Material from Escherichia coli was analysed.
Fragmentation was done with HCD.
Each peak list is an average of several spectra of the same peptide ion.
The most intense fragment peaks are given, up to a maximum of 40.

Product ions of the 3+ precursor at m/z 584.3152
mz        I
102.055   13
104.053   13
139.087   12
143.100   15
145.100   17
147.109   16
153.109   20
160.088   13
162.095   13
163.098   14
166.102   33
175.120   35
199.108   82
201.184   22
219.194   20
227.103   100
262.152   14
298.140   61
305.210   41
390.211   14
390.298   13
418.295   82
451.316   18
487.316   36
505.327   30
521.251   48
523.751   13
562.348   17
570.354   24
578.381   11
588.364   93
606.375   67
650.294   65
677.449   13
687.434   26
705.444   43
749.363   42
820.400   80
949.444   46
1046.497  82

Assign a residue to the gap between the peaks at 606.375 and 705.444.
The observed gap, 99.069, agrees with the residue mass of valine (V), 99.068.

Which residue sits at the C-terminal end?
R = arginine.

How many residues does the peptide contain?
Residues: 13.

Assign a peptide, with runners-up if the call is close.
(+304.21)-ISTVPEAVEMQSR 99%

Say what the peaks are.
y(1) (175.120) | y(2) (262.152) | y(3) (390.211) | y(4) (521.251) | y(5) (650.294) | y(6) (749.363) | y(7) (820.400) | y(8) (949.444) | y(9) (1046.497) | y(9)++ (523.751) | b(1) (418.295) | b(2) (505.327) | b(3) (606.375) | b(4) (705.444) | b(2)-H2O (487.316) | b(3)-H2O (588.364) | b(4)-H2O (687.434) | a(3) (578.381) | a(4) (677.449) | int PE-CO (199.108) | int PE (227.103) | int PEA (298.140) | immonium E (102.055) | immonium M (104.053) | tag ion (305.210)

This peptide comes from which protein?
2-oxoglutarate dehydrogenase E1 component (sucA, P0AFG3), residues 561 to 573.

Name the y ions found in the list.
y1, y2, y3, y4, y5, y6, y7, y8 and y9.